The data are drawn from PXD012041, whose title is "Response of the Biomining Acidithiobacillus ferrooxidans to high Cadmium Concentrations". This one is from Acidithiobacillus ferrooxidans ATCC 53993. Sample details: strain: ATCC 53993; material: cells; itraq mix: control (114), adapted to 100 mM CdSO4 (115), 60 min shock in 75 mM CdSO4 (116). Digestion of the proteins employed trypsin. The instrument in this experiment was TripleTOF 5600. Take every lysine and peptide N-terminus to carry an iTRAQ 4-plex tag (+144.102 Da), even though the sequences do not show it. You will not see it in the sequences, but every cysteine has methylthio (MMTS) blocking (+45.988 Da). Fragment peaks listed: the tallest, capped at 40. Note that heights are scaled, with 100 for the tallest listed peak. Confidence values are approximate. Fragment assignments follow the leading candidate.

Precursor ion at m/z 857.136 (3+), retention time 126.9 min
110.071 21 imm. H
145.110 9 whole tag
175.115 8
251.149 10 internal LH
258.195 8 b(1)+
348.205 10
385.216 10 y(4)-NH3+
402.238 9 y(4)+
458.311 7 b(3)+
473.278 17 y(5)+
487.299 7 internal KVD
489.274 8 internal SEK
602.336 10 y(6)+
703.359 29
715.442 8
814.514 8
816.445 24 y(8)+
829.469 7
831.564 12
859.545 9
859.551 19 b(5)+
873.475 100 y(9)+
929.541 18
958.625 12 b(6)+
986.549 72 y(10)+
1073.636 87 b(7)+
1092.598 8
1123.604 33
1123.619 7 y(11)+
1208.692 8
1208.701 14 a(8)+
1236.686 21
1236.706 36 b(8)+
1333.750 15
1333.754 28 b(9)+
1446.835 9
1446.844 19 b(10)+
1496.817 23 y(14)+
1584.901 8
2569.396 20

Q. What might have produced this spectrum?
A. LLSEKVDYPLHLGITEAGGLR (probable, 90%)

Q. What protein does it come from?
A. 4-hydroxy-3-methylbut-2-en-1-yl diphosphate synthase (flavodoxin) (ispG, B5EJF3), residues 194 to 214.

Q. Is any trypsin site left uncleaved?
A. Yes, 1; the enzyme did not cut after K5.